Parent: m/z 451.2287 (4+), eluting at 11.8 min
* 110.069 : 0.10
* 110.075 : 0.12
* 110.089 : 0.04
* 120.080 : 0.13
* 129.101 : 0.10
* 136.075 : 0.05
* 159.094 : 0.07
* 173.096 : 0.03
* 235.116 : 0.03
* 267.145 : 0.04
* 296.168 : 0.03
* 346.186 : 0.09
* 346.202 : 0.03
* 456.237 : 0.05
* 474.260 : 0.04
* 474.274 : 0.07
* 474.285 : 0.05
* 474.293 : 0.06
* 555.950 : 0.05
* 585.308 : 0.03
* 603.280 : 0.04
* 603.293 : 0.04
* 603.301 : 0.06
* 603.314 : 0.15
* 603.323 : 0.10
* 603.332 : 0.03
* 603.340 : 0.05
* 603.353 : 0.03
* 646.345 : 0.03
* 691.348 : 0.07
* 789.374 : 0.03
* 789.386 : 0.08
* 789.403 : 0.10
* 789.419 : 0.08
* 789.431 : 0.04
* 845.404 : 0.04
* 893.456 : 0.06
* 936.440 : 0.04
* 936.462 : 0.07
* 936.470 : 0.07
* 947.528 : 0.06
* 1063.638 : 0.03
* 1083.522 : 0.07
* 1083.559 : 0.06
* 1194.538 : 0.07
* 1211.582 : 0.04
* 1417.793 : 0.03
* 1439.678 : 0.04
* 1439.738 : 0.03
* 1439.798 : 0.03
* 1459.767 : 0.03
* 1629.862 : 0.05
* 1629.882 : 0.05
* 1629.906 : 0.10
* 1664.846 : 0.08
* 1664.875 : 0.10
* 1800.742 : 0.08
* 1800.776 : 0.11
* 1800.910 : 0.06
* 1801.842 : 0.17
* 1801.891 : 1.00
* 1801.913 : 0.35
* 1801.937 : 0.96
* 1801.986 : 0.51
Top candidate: HPKEVQFFWEKNGR
Estimated confidence: 99%
Share of listed intensity explained: 22%; Species: Homo sapiens; Stretches of unproven order: E4-V5, N12-R14
Ions assigned:
110.069	imm. H
120.080	imm. F
159.094	imm. W
235.116	b2
296.168	b5++
346.186	y3
474.274	y4
585.308	y5-H2O
603.323	y5
789.403	y6
936.470	y7
1083.522	y8
1211.582	y9
1439.678	y11
1439.738	b11-NH3
1664.846	y13
1801.913	p

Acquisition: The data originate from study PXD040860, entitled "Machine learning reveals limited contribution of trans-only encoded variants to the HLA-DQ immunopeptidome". Organism(s): Homo sapiens. The sample: run type: fraction series; strain: IHW09072; material: HLA-homozygous B lymphoblastoid cells; medium: RPMI with 15% fetal bovine serum and sodium pyruvate; extract: HLA-DQ-bound peptides (SPVL3 antibody affinity eluate); fraction: RP-HPLC fraction 21. Prep note: protease digestion skipped. Instrument used: TripleTOF 5600.